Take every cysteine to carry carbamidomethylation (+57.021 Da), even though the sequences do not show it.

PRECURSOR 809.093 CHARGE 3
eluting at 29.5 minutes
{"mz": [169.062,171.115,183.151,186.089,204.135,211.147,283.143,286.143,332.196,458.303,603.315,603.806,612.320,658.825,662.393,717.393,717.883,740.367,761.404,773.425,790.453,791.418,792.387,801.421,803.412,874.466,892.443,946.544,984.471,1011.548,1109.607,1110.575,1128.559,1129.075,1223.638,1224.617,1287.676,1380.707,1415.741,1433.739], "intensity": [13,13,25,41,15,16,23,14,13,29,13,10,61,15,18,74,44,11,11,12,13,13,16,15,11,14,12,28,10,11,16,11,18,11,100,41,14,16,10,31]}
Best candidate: AVDADKHHSLGGQYGVQGFPTIK
Est. probability: 0.90
Mods: none | Molecular formula: C108H165N31O33 | Calculated mass: 2424.2186 Da | Backbone bonds with an ion: 7 of 22 | Organism: Homo sapiens | Precursor neutral mass: 2424.257 Da | Peptide ends: one end was not made by the enzyme | Order not shown by the fragments: A1-V2, A4-Q13, G15-V16, G18-F19, P20-K23
Assignments: 171.12 is b2; 286.14 is b3; 458.30 is y4; 658.83 is b13(2+); 662.39 is y6; 740.37 is b14(2+); 773.43 is y7-NH3; 790.45 is y7; 803.41 is parent-NH3(3+); 946.54 is y9; 984.47 is b19(2+); 1109.61 is y10

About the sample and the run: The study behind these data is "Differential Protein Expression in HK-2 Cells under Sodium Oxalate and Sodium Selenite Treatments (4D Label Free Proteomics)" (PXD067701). The origin of the sample is Homo sapiens. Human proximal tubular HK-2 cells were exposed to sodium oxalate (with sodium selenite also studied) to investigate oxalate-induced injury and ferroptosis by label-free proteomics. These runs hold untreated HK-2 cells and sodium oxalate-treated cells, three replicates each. The sample: strain: HK-2; material: cells. Digestion enzyme: trypsin. Peptides were fragmented with HCD and the spectra were recorded on Q Exactive.